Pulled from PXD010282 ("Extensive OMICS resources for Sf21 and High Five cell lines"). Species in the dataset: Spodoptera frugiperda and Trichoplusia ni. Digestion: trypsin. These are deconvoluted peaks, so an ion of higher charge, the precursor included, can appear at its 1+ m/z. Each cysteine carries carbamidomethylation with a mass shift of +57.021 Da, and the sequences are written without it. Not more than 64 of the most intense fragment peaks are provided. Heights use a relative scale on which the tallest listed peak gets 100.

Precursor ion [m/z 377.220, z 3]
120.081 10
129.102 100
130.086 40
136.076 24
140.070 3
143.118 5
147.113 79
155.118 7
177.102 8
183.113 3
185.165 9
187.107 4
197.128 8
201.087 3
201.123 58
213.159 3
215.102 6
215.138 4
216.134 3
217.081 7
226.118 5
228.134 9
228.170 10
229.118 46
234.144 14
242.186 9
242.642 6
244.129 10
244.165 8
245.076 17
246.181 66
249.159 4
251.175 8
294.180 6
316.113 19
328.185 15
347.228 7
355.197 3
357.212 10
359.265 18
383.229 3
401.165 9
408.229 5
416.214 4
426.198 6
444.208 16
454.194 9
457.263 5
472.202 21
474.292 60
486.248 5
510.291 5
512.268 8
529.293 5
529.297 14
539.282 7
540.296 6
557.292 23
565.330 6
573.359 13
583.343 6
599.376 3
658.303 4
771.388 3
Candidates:
- LKDEAVDIVK (99%)
Mods: none | Explained intensity: 56% | Bond coverage: 7 of 9 | Precursor neutral mass: 1128.638 Da
Peak annotations: 129.102 -> y(1)-18; 130.086 -> y(1)-17; 147.113 -> y(1); 228.170 -> y(2)-18; 242.186 -> b(2); 246.181 -> y(2); 316.113 -> int DEA; 328.185 -> int VDI; 357.212 -> b(3); 359.265 -> y(3); 444.208 -> int KDEA; 457.263 -> y(4)-17; 474.292 -> y(4); 529.297 -> a(5); 539.282 -> b(5)-18; 557.292 -> b(5); 565.330 -> parent^2+; 573.359 -> y(5); 771.388 -> b(7)